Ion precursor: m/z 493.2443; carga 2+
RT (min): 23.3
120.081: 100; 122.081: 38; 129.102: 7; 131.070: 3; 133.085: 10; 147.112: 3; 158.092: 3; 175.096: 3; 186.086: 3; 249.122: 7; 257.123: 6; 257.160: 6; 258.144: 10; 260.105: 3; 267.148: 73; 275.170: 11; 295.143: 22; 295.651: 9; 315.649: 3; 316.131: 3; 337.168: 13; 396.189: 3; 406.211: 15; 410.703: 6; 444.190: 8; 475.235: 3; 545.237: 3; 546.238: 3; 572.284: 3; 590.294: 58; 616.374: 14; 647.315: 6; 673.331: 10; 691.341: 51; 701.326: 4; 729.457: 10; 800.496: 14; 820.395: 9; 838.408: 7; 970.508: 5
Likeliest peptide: FFTPSMQK, 0.99
Mods: none | Molecular formula: C46H68N10O12S | Mass error: +0.2 ppm | Explained intensity: 77% | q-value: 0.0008 | Protein: PPPDE peptidase domain-containing protein (SS50377_14950, V6LK54) | Position in protein: 314-321 | Protein's organism: Spironucleus salmonicida | Precursor neutral mass: 984.474 Da
Peak assignments:
120.081: 100 = immonium F; 122.081: 38 = unknown; 129.102: 7 = y(1)-H2O; 131.070: 3 = unknown; 133.085: 10 = unknown; 147.112: 3 = y(1); 158.092: 3 = unknown; 175.096: 3 = unknown; 186.086: 3 = unknown; 249.122: 7 = internal FT; 257.123: 6 = unknown; 257.160: 6 = y(2)-H2O; 258.144: 10 = y(2)-NH3; 260.105: 3 = internal MQ; 267.148: 73 = a(2); 275.170: 11 = y(2); 295.143: 22 = b(2); 295.651: 9 = y(5)^2; 315.649: 3 = unknown; 316.131: 3 = internal PSM; 337.168: 13 = y(6)-H2O^2; 396.189: 3 = b(3); 406.211: 15 = y(3); 410.703: 6 = y(7)-H2O^2; 444.190: 8 = internal PSMQ; 475.235: 3 = b(4)-H2O; 545.237: 3 = unknown; 546.238: 3 = unknown; 572.284: 3 = y(5)-H2O; 590.294: 58 = y(5); 616.374: 14 = unknown; 647.315: 6 = unknown; 673.331: 10 = y(6)-H2O; 691.341: 51 = y(6); 701.326: 4 = unknown; 729.457: 10 = unknown; 800.496: 14 = unknown; 820.395: 9 = y(7)-H2O; 838.408: 7 = y(7); 970.508: 5 = unknown
Another precursor seems to contribute: NAALTLQVR [z=2] - b(2) 186.086, b(3) 257.123, y(5) 616.374, y(6) 729.457, y(7) 800.496

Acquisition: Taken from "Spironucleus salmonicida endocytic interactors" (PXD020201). Source organism: Spironucleus salmonicida. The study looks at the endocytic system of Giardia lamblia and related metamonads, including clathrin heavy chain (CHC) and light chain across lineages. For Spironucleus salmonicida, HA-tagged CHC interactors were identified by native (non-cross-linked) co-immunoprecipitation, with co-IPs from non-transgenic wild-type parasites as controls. Recorded for this sample: extract: native anti-HA co-immunoprecipitation eluate. Protein cleavage by trypsin. Spectra were acquired on Orbitrap Fusion Lumos.